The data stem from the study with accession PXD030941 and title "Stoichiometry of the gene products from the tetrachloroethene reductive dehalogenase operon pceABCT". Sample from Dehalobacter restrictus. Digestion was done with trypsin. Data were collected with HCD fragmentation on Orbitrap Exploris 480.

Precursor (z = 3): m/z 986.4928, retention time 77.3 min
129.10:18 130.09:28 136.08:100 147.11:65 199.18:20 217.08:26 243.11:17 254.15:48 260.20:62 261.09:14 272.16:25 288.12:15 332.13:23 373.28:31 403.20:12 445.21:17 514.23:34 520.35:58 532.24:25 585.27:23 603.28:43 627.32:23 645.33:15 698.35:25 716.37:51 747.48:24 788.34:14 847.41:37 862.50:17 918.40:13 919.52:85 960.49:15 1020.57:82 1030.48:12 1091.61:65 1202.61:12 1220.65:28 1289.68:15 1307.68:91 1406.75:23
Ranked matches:
1. ASLMEALMLNQEGYVSEATGDNIFIIK: 99%
Calculated monoisotopic mass: 2956.4562 Da
Precursor error: +0.1 ppm
Matched intensity: 92%
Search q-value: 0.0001
Protein match: Branched-chain-amino-acid aminotransferase (ilvE, A0A857DHK8)
Protein's organism: Dehalobacter restrictus
Fragment matches: y1-H2O = 129.10, y1-NH3 = 130.09, imm. Y = 136.08, y1 = 147.11, int SE = 217.08, int NQ = 243.11, b3-H2O = 254.15, y2 = 260.20, int ME = 261.09, b3 = 272.16, int SEA = 288.12, int MEA = 332.13, y3 = 373.28, b4 = 403.20, int LMEA = 445.21, b5-H2O = 514.23, y4 = 520.35, b5 = 532.24, b6-H2O = 585.27, b6 = 603.28, b7-H2O = 698.35, b7 = 716.37, y6 = 747.48, b8 = 847.41, y7 = 862.50, y8 = 919.52, b9 = 960.49, y9 = 1020.57, y10 = 1091.61, y11 = 1220.65, y12-H2O = 1289.68, y12 = 1307.68, y13 = 1406.75